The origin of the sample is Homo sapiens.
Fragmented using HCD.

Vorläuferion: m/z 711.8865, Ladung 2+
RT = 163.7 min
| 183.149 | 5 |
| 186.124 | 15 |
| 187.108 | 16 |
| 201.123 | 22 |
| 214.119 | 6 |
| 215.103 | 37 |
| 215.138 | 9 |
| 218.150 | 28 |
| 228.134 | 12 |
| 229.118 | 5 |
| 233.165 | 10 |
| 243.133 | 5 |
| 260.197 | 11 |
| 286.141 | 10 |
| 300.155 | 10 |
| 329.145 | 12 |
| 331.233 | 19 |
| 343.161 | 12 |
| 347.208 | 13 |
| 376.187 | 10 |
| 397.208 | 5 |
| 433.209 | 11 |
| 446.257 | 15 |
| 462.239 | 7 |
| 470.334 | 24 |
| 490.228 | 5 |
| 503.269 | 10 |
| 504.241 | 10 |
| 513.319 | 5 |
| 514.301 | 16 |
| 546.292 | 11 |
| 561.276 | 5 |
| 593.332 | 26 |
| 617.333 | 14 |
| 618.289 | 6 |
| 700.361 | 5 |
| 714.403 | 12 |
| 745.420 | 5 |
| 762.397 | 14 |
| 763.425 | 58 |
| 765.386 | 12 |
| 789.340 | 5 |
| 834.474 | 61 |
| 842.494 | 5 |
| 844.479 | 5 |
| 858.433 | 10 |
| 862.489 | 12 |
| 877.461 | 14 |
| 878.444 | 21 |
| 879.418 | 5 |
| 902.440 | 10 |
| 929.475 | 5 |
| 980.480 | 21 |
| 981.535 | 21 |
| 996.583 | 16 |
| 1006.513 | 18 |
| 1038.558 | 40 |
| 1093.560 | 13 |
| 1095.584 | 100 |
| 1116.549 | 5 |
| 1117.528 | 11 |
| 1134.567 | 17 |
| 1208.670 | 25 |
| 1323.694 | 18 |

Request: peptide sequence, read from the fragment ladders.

The precursor sits at m/z 711.8865 with charge 2+, so the neutral mass is 1421.758 Da.

y series, reading in from the C-terminus, initial value water plus a proton (19.018):
y2 218.150: +199.132 = a gap that may be A + K (this step gives no order)
y3 331.233: +113.083 = L/I
y4 446.257: +115.024 = D
y5 593.332: +147.075 = F
y7 763.425: +170.093 = a gap that may be A + V, or G + L/I (this step gives no order)
y8 834.474: +71.049 = A
y9 981.535: +147.061 = F
y10 1038.558: +57.023 = G
y11 1095.584: +57.026 = G
y12 1208.670: +113.086 = L/I
y13 1323.694: +115.024 = D
Whole peptide (MH+) minus the last y ion: 99.07 = V

These singly charged ions give only part of the sequence: VDLGGFA<gap 170.093>FDL<gap 199.132>. I and L are not distinguished.

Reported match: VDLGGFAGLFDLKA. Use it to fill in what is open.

170.093 = GL (calculated 170.106)
199.132 = KA (calculated 199.132)
Total: 1421.755 Da calculated, 1421.758 Da from the precursor.

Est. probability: 0.99
Peak identities:
218.150: y2
331.233: y3
446.257: y4
593.332: y5
763.425: y7
834.474: y8
981.535: y9
1038.558: y10
1095.584: y11
1208.670: y12
1323.694: y13
215.103: b2
201.123: y2-17
745.420: y7-18
187.108: a2
228.134: internal LGG
229.118: internal DL
286.141: internal DLG
343.161: internal DLGG
376.187: internal LFD
433.209: internal GLFD